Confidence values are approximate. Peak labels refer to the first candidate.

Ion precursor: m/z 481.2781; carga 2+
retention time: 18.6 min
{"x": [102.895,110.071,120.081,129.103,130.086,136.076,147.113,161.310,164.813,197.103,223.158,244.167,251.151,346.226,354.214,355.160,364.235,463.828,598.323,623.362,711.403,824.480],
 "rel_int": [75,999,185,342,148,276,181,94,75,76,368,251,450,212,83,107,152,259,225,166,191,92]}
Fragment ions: 147.113 (y1), 244.167 (y2), 598.323 (y5), 711.403 (y6), 824.480 (y7), 251.151 (b2), 364.235 (b3), 129.103 (y1-H2O), 130.086 (y1-NH3), 354.214 (y3-H2O), 346.226 (b3-H2O), 223.158 (a2), 355.160 (int. PEQ), 110.071 (H immonium)
Candidate peptides:
1. HLLPEQPK (0.99)
PTMs: none; Elemental formula: C44H72N12O12; Calculated mass: 960.5393 Da; Share of listed intensity explained: 76%; Bond coverage: 5 of 7; Measured neutral mass: 960.542 Da; Cleavage: one end was not made by the enzyme; Order not fixed by the main ion series: P4-Q6

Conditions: Recorded for this sample: organism: Plasmodium falciparum; strain: NF54; extract: streptavidin pull-down of biotinylated proteins; method: nanoLC-MS/MS Orbitrap Exploris 480 DDA positive mode. Digestion of the proteins employed trypsin. Note that fragmentation was by HCD.